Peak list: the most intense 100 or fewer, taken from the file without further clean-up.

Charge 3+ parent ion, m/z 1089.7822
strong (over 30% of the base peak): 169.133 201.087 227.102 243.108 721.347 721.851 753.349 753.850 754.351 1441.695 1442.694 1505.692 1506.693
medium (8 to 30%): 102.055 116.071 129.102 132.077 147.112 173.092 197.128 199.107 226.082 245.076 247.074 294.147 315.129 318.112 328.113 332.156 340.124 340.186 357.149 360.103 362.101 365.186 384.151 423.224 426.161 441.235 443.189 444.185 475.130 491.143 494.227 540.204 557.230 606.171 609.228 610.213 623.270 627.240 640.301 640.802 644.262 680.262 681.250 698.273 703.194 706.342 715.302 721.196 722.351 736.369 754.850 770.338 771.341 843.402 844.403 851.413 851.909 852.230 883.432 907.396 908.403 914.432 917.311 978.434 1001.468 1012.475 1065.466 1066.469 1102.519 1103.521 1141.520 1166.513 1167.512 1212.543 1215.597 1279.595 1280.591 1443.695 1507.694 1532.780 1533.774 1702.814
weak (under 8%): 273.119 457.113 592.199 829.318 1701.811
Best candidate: AENQNSAMDMDEDDPVPEITSAHFEEAM(ox)K (almost certain, 99%)
Monoisotopic mass: 3266.3326 Da; Precursor mass error: -2.4 ppm; Cleavages seen: 19 of 28; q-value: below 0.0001; Order not shown by the fragments: A1-E2, M8-D14, P15-V16, P17-E18
Assigned peaks:
753.349 → y13^2
753.850 → y13^2 iso1
1505.692 → y13
1506.693 → y13 iso1
1441.695 → y13-CH4SO
721.347 → y13-CH4SO^2
754.351 → y13^2 iso2
1442.694 → y13-CH4SO iso1
721.851 → y13-CH4SO^2 iso1
201.087 → b2
1166.513 → y10
1507.694 → y13 iso2
907.396 → y7
340.186 → internal-PEI
315.129 → b3
173.092 → a2
475.130 → internal-DEDD
443.189 → b4
770.338 → y6
1102.519 → y10-CH4SO
365.186 → y3
1065.466 → y9
1167.512 → y10 iso1
294.147 → y2
1443.695 → y13-CH4SO iso2
843.402 → y7-CH4SO
722.351 → y13-CH4SO^2 iso2
357.149 → internal-NQN
147.112 → y1
129.102 → y1-H2O
698.273 → b7-NH3
754.850 → y13^2 iso3
360.103 → internal-DED
851.413 → y15^2
557.230 → b5
623.270 → y5
444.185 → internal-NQNS
851.909 → y15^2 iso1
1001.468 → y9-CH4SO
978.434 → y8
644.262 → b6
494.227 → y4
1279.595 → y11
706.342 → y6-CH4SO
1103.521 → y10-CH4SO iso1
540.204 → b5-NH3
627.240 → b6-NH3
1066.469 → y9 iso1
491.143 → internal-DMDE
640.802 → y11^2 iso1
640.301 → y11^2
908.403 → y7 iso1
102.055 → immonium E
362.101 → internal-DMD
423.224 → internal-PVPE
1215.597 → y11-CH4SO
715.302 → b7
426.161 → b4-NH3
844.403 → y7-CH4SO iso1
771.341 → y6 iso1
914.432 → y8-CH4SO
441.235 → internal-PEIT
1280.591 → y11 iso1
318.112 → internal-AMD
1702.814 → y15 iso1
328.113 → internal-DDP
1701.811 → y15
273.119 → internal-NSA
829.318 → b8-NH3

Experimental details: Biological source: Drosophila melanogaster. The peptides come from proteins digested with trypsin. Instrument = Q Exactive; fragmentation = HCD.